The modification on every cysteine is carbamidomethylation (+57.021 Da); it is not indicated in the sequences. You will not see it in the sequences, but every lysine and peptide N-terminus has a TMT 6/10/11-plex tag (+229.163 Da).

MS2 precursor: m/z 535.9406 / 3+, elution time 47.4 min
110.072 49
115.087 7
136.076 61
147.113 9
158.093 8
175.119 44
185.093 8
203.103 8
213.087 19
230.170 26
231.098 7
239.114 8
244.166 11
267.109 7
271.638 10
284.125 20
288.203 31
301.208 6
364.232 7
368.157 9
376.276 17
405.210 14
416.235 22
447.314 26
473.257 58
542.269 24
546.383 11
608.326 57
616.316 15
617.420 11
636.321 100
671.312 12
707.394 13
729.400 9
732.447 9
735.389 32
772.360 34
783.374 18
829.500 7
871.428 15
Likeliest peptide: ADGYVVTEHTER - secure, 99%
Modifications: only the fixed ones
Calculated monoisotopic mass: 1604.7997 Da
Error: +0.1 ppm
Matched intensity: 75%
Cleavages seen: 10 of 11
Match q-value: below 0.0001
Measured neutral mass: 1604.800 Da
Order not shown by the fragments: T10-E11
Interpreted peaks: immonium H (110.072), immonium Y (136.076), y1-NH3+ (158.093), y1+ (175.119), int(TE-CO) (203.103), int(TE-H2O) (213.087), intact tag (230.170), int(TE) (231.098), int(HT) (239.114), int(EH) (267.109), y4++ (271.638), b1+ (301.208), int(TEH) (368.157), y3+ (405.210), b2+ (416.235), b3+ (473.257), y4+ (542.269), a4+ (608.326), b4+ (636.321), y5+ (671.312), a5+ (707.394), b5+ (735.389), y6+ (772.360), y7+ (871.428)

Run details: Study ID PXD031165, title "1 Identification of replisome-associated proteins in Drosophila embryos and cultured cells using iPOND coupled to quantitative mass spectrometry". Species of origin: Drosophila melanogaster. Experimental condition: extract: iPOND streptavidin pull-down of EdU-labelled nascent chromatin; multiplexed conditions: EdU pulse and thymidine chase replicates. Digested with trypsin. Fragmentation was done with HCD.